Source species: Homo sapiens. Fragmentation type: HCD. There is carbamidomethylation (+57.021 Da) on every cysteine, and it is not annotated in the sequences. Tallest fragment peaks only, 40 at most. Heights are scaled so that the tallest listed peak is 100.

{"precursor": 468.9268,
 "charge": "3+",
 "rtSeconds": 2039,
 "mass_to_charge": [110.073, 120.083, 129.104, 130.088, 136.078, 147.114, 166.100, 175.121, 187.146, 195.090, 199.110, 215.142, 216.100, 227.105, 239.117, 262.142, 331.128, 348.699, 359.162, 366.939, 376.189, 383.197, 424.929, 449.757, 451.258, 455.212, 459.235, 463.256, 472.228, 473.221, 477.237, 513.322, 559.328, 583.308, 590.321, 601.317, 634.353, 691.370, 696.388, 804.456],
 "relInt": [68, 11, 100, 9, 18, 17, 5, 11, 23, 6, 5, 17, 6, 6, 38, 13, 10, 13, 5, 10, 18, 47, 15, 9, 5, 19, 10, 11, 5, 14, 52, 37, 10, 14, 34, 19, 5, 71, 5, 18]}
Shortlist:
#1 TGKAN[Deamidated]KITITNDK (75%)
#2 TGKANKITITNDK as its M+1 isotope (20%)
A deamidated peptide is hard to tell from a heavier isotope of the unmodified one.
Fragment assignments for the leading candidate:
m/z 129.104: y1-H2O
m/z 691.370: y6
m/z 477.237: y4
m/z 590.321: y5
m/z 376.189: y3
m/z 804.456: y7
m/z 147.114: y1
m/z 262.142: y2
m/z 463.256: parent-NH3+++
m/z 331.128: int TND
m/z 130.088: y1-NH3
m/z 359.162: y3-NH3